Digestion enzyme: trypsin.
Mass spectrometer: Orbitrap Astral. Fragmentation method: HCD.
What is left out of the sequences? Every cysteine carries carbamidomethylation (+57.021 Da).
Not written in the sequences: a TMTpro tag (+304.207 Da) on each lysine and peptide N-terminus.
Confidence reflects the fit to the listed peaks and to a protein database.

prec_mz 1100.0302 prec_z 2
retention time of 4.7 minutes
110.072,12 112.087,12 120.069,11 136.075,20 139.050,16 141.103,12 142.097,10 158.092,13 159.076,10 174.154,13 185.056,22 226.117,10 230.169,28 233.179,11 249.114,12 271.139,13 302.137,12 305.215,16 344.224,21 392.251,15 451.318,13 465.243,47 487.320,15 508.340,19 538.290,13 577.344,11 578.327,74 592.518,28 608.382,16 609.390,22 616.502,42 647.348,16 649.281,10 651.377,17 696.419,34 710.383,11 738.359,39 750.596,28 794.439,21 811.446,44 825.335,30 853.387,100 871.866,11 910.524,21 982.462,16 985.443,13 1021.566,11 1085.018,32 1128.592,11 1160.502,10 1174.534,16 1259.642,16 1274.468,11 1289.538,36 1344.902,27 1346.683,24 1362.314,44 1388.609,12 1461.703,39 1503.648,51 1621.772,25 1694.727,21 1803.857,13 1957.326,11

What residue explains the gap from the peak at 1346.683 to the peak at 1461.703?
Peak-to-peak difference 115.020; matches asparagine (N) with deamidation, residue mass 115.027.

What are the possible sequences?
1. CICN(+0.98)SGYEVDSTGK (99%)

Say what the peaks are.
mz,ion
136.075,imm(Y)
159.076,internal TG
302.137,internal VDS
305.215,tag ion
451.318,y1
465.243,b1
508.340,y2
578.327,b2
609.390,y3
696.419,y4
738.359,b3
811.446,y5
853.387,b4
910.524,y6
1160.502,b7
1259.642,y9
1289.538,b8
1346.683,y10
1388.609,b9
1461.703,y11
1503.648,b10

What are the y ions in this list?
y1, y2, y3, y4, y5, y6, y9, y10 and y11.

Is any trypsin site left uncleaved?
There are none.